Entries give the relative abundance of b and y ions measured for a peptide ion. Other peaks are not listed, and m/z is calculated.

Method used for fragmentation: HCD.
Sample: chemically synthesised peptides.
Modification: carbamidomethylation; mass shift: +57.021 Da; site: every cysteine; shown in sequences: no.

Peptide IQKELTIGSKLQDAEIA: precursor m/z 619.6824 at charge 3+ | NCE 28
203.14 Th, 32 y(2); 242.15 Th, 15 b(2); 332.18 Th, 1 y(3); 357.21 Th, 2 b(6)^2+;
370.24 Th, 2 b(3); 413.76 Th, 3 b(7)^2+; 442.27 Th, 1 b(8)^2+; 485.78 Th, 1 b(9)^2+;
499.29 Th, 5 b(4); 549.83 Th, 1 b(10)^2+; 606.37 Th, 1 b(11)^2+; 612.37 Th, 7 b(5);
646.30 Th, 1 y(6); 670.40 Th, 5 b(12)^2+; 713.42 Th, 8 b(6); 727.91 Th, 10 b(13)^2+;
744.40 Th, 1 y(14)^2+; 763.43 Th, 19 b(14)^2+; 826.50 Th, 9 b(7); 827.95 Th, 100 b(15)^2+;
883.52 Th, 1 b(8); 884.50 Th, 4 b(16)^2+; 970.56 Th, 2 b(9); 1031.54 Th, 1 y(10);
1098.65 Th, 1 b(10); 1211.74 Th, 1 b(11)

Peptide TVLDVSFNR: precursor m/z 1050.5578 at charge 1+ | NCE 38
175.12 Th, 37 y(1); 201.12 Th, 63 b(2); 289.16 Th, 9 y(2); 314.21 Th, 10 b(3);
429.23 Th, 32 b(4); 436.23 Th, 8 y(3); 523.26 Th, 13 y(4); 528.30 Th, 3 b(5);
615.33 Th, 1 b(6); 622.33 Th, 100 y(5); 737.36 Th, 6 y(6); 850.44 Th, 2 y(7)

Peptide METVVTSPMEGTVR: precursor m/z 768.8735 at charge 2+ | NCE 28
175.12 Th, 6 y(1); 261.09 Th, 22 b(2); 362.14 Th, 28 b(3); 432.26 Th, 5 y(4);
461.21 Th, 20 b(4); 560.27 Th, 8 b(5); 561.30 Th, 2 y(5); 661.32 Th, 5 b(6);
789.39 Th, 51 y(7); 876.42 Th, 44 y(8); 977.47 Th, 100 y(9); 1076.54 Th, 69 y(10);
1175.61 Th, 11 y(11); 1276.66 Th, 9 y(12)

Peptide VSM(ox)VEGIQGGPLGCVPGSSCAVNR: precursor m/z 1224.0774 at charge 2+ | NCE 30
175.12 Th, 7 y(1); 187.11 Th, 1 b(2); 289.16 Th, 10 y(2); 334.14 Th, 15 b(3);
388.23 Th, 4 y(3); 433.21 Th, 6 b(4); 459.27 Th, 3 y(4); 562.25 Th, 5 b(5);
619.28 Th, 12 b(6); 706.33 Th, 7 y(6); 732.36 Th, 9 b(7); 737.35 Th, 2 y(14)^2+;
793.36 Th, 3 y(7); 794.37 Th, 1 y(16)^2+; 850.38 Th, 5 y(8); 858.40 Th, 1 y(17)^2+;
860.42 Th, 5 b(8); 917.44 Th, 4 b(9); 947.44 Th, 100 y(9); 974.46 Th, 4 b(10);
1046.50 Th, 17 y(10); 1071.51 Th, 1 b(11); 1184.60 Th, 2 b(12); 1206.54 Th, 7 y(11);
1241.62 Th, 1 b(13); 1263.56 Th, 19 y(12); 1376.64 Th, 1 y(13); 1401.65 Th, 1 b(14);
1473.69 Th, 16 y(14); 1500.72 Th, 2 b(15); 1530.72 Th, 9 y(15); 1587.74 Th, 24 y(16);
1715.80 Th, 13 y(17); 1828.86 Th, 1 b(19); 1828.88 Th, 1 y(18); 1885.90 Th, 3 y(19)

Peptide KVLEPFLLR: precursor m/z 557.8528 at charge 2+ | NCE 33
175.12 Th, 6 y(1); 228.17 Th, 7 b(2); 288.20 Th, 1 y(2); 323.21 Th, 3 y(5)^2+;
341.25 Th, 4 b(3); 401.29 Th, 1 y(3); 470.30 Th, 5 b(4); 548.36 Th, 2 y(4);
645.41 Th, 71 y(5); 714.42 Th, 1 b(6); 774.45 Th, 26 y(6); 827.50 Th, 1 b(7);
887.53 Th, 100 y(7); 940.59 Th, 1 b(8); 986.60 Th, 38 y(8)

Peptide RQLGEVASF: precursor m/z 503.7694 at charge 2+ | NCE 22
166.09 Th, 49 y(1); 253.12 Th, 74 y(2); 285.17 Th, 1 b(2); 292.66 Th, 1 b(5)^2+;
324.16 Th, 10 y(3); 342.20 Th, 6 b(6)^2+; 377.71 Th, 20 b(7)^2+; 398.25 Th, 4 b(3);
421.23 Th, 20 b(8)^2+; 423.22 Th, 3 y(4); 455.27 Th, 1 b(4); 584.32 Th, 16 b(5);
609.29 Th, 1 y(6); 683.38 Th, 41 b(6); 722.37 Th, 1 y(7); 754.42 Th, 100 b(7);
841.45 Th, 56 b(8)

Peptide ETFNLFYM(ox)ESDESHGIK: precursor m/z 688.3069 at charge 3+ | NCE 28
147.11 Th, 16 y(1); 231.10 Th, 11 b(2); 260.20 Th, 3 y(2); 317.22 Th, 14 y(3);
393.19 Th, 2 y(7)^2+; 436.71 Th, 2 y(8)^2+; 454.28 Th, 3 y(4); 541.31 Th, 12 y(5);
574.75 Th, 35 y(10)^2+; 605.29 Th, 3 b(5); 656.28 Th, 100 y(11)^2+; 670.35 Th, 20 y(6);
729.81 Th, 99 y(12)^2+; 785.38 Th, 18 y(7); 786.36 Th, 55 y(13)^2+; 843.38 Th, 27 y(14)^2+;
872.41 Th, 33 y(8); 1001.45 Th, 37 y(9); 1148.49 Th, 22 y(10); 1311.55 Th, 14 y(11);
1458.62 Th, 3 y(12)

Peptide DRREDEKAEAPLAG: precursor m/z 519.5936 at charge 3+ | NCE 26
147.08 Th, 51 y(2); 260.16 Th, 1 y(3); 279.14 Th, 1 b(4)^2+; 336.66 Th, 8 b(5)^2+;
357.21 Th, 11 y(4); 500.74 Th, 2 b(8)^2+; 500.75 Th, 2 y(10)^2+; 557.28 Th, 1 b(4);
565.27 Th, 9 b(9)^2+; 565.27 Th, 9 y(11)^2+; 600.78 Th, 55 b(10)^2+; 643.32 Th, 1 y(12)^2+;
649.31 Th, 7 b(11)^2+; 672.31 Th, 2 b(5); 705.85 Th, 100 b(12)^2+; 741.37 Th, 3 b(13)^2+

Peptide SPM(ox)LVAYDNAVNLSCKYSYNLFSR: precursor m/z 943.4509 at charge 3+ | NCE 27
175.12 Th, 7 y(1); 185.09 Th, 7 b(2); 332.13 Th, 29 b(3); 445.21 Th, 71 b(4);
544.28 Th, 49 b(5); 615.32 Th, 18 b(6); 636.35 Th, 6 y(5); 712.84 Th, 12 y(11)^2+;
799.41 Th, 9 y(6); 826.40 Th, 14 y(13)^2+; 886.44 Th, 16 y(7); 911.45 Th, 9 y(15)^2+;
968.47 Th, 14 y(16)^2+; 1025.99 Th, 19 y(17)^2+; 1049.51 Th, 21 y(8); 1107.52 Th, 40 y(18)^2+;
1143.04 Th, 100 y(19)^2+; 1177.60 Th, 8 y(9); 1192.57 Th, 50 y(20)^2+; 1249.11 Th, 17 y(21)^2+;
1424.66 Th, 12 y(11); 1651.79 Th, 6 y(13)

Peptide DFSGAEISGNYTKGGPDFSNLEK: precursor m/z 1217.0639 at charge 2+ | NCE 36
147.11 Th, 23 y(1); 263.10 Th, 40 b(2); 276.16 Th, 37 y(2); 350.13 Th, 18 b(3);
389.24 Th, 31 y(3); 407.16 Th, 21 b(4); 478.19 Th, 70 b(5); 503.28 Th, 26 y(4);
590.31 Th, 43 y(5); 607.24 Th, 100 b(6); 714.33 Th, 2 b(14)^2+; 720.32 Th, 32 b(7);
728.36 Th, 2 y(13)^2+; 737.38 Th, 58 y(6); 785.38 Th, 2 y(14)^2+; 807.35 Th, 11 b(8);
813.89 Th, 6 y(15)^2+; 852.41 Th, 3 y(7); 857.41 Th, 19 y(16)^2+; 864.37 Th, 4 b(9);
913.95 Th, 13 y(17)^2+; 949.46 Th, 27 y(8); 978.47 Th, 12 y(18)^2+; 1006.48 Th, 27 y(9);
1013.99 Th, 5 y(19)^2+; 1042.50 Th, 9 y(20)^2+; 1063.51 Th, 70 y(10); 1079.49 Th, 3 b(21)^2+;
1086.02 Th, 11 y(21)^2+; 1141.48 Th, 7 b(11); 1159.55 Th, 3 y(22)^2+; 1191.60 Th, 25 y(11);
1292.65 Th, 14 y(12); 1427.64 Th, 3 b(14); 1455.71 Th, 6 y(13); 1626.78 Th, 2 y(15)

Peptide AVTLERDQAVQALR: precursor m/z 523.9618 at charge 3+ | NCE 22
171.11 Th, 18 b(2); 244.15 Th, 1 y(4)^2+; 272.16 Th, 4 b(3); 288.20 Th, 1 y(2);
293.69 Th, 2 y(5)^2+; 329.21 Th, 1 y(6)^2+; 335.70 Th, 1 b(6)^2+; 359.24 Th, 2 y(3);
385.24 Th, 1 b(4); 393.24 Th, 1 y(7)^2+; 450.75 Th, 1 y(8)^2+; 457.24 Th, 2 b(8)^2+;
487.30 Th, 9 y(4); 492.76 Th, 3 b(9)^2+; 514.29 Th, 1 b(5); 528.80 Th, 3 y(9)^2+;
542.29 Th, 1 b(10)^2+; 586.37 Th, 3 y(5); 593.32 Th, 14 y(10)^2+; 606.32 Th, 1 b(11)^2+;
641.84 Th, 1 b(12)^2+; 649.86 Th, 15 y(11)^2+; 657.40 Th, 2 y(6); 670.39 Th, 1 b(6);
700.39 Th, 100 y(12)^2+; 749.92 Th, 1 y(13)^2+; 785.46 Th, 1 y(7); 900.49 Th, 1 y(8);
913.47 Th, 1 b(8); 984.51 Th, 2 b(9); 1083.58 Th, 1 b(10)

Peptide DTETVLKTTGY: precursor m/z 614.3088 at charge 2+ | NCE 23
182.08 Th, 18 y(1); 217.08 Th, 21 b(2); 239.10 Th, 23 y(2); 340.15 Th, 6 y(3);
346.12 Th, 12 b(3); 391.23 Th, 1 y(7)^2+; 441.20 Th, 7 y(4); 441.75 Th, 1 y(8)^2+;
447.17 Th, 22 b(4); 506.27 Th, 7 y(9)^2+; 523.77 Th, 1 b(10)^2+; 546.24 Th, 16 b(5);
556.80 Th, 2 y(10)^2+; 569.29 Th, 41 y(5); 659.32 Th, 9 b(6); 682.38 Th, 100 y(6);
781.45 Th, 39 y(7); 787.42 Th, 1 b(7); 882.49 Th, 50 y(8); 888.47 Th, 8 b(8);
989.51 Th, 11 b(9); 1011.54 Th, 22 y(9); 1046.54 Th, 11 b(10)

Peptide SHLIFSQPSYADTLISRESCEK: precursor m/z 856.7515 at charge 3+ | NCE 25
147.11 Th, 5 y(1); 225.10 Th, 43 b(2); 338.18 Th, 48 b(3); 451.27 Th, 29 b(4);
598.33 Th, 7 b(5); 611.81 Th, 8 y(10)^2+; 813.43 Th, 10 b(7); 878.41 Th, 53 y(15)^2+;
895.39 Th, 6 y(7); 942.44 Th, 9 y(16)^2+; 985.96 Th, 40 y(17)^2+; 1008.48 Th, 5 y(8);
1059.49 Th, 100 y(18)^2+; 1116.04 Th, 72 y(19)^2+; 1121.56 Th, 4 y(9); 1172.58 Th, 56 y(20)^2+;
1408.67 Th, 4 y(12); 1755.82 Th, 6 y(15)

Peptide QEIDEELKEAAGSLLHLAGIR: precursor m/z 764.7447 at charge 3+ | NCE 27
175.12 Th, 34 y(1); 258.11 Th, 80 b(2); 333.71 Th, 50 y(6)^2+; 345.22 Th, 23 y(3);
371.19 Th, 25 b(3); 416.26 Th, 41 y(4); 529.35 Th, 51 y(5); 589.85 Th, 19 y(12)^2+;
654.38 Th, 26 y(13)^2+; 666.40 Th, 83 y(6); 718.42 Th, 26 y(14)^2+; 774.96 Th, 25 y(15)^2+;
779.49 Th, 56 y(7); 839.49 Th, 40 y(16)^2+; 882.44 Th, 23 b(16)^2+; 904.01 Th, 29 y(17)^2+;
961.52 Th, 79 y(18)^2+; 1018.06 Th, 100 y(19)^2+; 1059.56 Th, 26 b(20)^2+